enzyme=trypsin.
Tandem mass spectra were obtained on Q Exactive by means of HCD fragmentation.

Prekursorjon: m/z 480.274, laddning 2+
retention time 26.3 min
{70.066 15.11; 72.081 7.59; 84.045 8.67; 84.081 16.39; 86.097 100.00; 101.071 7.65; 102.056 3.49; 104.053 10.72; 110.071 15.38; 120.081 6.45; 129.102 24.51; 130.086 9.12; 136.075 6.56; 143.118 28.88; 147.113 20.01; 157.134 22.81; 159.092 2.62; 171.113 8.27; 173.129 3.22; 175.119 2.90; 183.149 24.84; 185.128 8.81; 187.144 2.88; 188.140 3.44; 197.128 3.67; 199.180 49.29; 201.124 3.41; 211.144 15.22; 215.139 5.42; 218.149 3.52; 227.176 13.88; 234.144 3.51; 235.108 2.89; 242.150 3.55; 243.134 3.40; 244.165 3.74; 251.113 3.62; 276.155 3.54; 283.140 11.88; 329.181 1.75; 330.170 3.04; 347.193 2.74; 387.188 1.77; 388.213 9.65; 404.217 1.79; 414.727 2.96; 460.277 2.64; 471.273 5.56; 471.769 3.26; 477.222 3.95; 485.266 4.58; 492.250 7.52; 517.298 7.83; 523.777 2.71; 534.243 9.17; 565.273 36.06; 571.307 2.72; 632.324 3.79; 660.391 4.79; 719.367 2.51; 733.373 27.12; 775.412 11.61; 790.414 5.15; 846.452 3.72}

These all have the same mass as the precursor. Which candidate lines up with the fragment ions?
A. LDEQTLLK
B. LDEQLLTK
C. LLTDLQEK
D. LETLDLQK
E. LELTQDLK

Answer: C, LLTDLQEK. Counting the matched b and y ions gives 2 for A, 2 for B, 8 for C, 3 for D and 3 for E.

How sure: 99%
Peak labels: Imm-E-18 at 84.045 | Imm-K-17 at 84.081 | Imm-L/I at 86.097 | Imm-Q at 101.071 | Imm-E at 102.056 | y1-18 at 129.102 | y1-17 at 130.086 | y1 at 147.113 | a2 at 199.180 | b2 at 227.176 | y2 at 276.155 | y3-17 at 387.188 | y3 at 404.217 | y7-18^2 at 414.727 | precursor-18^2 at 471.273 | y4 at 517.298 | y5 at 632.324 | y6 at 733.373 | y7 at 846.452